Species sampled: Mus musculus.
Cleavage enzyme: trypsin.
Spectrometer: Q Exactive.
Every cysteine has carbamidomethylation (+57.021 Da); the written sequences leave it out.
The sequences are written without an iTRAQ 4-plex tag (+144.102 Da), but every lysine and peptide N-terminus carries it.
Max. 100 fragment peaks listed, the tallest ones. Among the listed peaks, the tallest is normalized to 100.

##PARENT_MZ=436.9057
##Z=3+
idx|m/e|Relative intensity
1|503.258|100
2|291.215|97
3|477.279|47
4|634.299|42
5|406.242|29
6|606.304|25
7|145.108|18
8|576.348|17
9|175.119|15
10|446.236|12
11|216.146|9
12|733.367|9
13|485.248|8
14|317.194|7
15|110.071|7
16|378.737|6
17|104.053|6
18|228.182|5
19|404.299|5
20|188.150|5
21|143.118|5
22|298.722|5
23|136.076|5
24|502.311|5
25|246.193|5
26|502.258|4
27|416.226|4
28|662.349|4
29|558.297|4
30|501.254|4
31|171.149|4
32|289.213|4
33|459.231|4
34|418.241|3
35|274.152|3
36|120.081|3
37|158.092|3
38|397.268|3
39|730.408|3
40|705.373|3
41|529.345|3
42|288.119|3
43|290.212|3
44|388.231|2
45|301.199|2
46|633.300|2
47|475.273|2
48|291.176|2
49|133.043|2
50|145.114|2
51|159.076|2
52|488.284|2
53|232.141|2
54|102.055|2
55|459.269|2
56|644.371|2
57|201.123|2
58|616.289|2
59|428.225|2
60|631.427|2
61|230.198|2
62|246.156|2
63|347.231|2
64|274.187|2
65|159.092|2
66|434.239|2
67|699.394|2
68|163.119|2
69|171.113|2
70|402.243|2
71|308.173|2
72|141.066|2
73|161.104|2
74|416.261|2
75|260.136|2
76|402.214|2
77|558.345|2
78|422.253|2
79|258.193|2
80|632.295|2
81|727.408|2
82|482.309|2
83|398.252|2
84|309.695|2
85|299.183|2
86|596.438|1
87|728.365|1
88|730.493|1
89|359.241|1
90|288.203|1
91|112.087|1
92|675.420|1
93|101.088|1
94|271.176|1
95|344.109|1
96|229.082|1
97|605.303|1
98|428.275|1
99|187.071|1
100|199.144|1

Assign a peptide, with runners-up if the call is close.
ATEGMVVADK 99%

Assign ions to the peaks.
503.258 b4+
291.215 y1+
477.279 y3+
634.299 b5+
406.242 y2+
606.304 a5+
145.108 cleaved tag
576.348 y4+
446.236 b3+
216.146 b1+
733.367 b6+
485.248 b4-H2O+
317.194 b2+
104.053 imm(M)
188.150 a1+
143.118 VA-CO internal
171.149 VV-CO internal
418.241 a3+
705.373 a6+
288.119 TEG internal
388.231 y2-H2O+
159.076 EG-CO internal
102.055 imm(E)
459.269 y3-H2O+
616.289 b5-H2O+
428.225 b3-H2O+
274.187 y1-NH3+
171.113 VA internal
299.183 b2-H2O+
675.420 y5+
187.071 EG internal
199.144 VV internal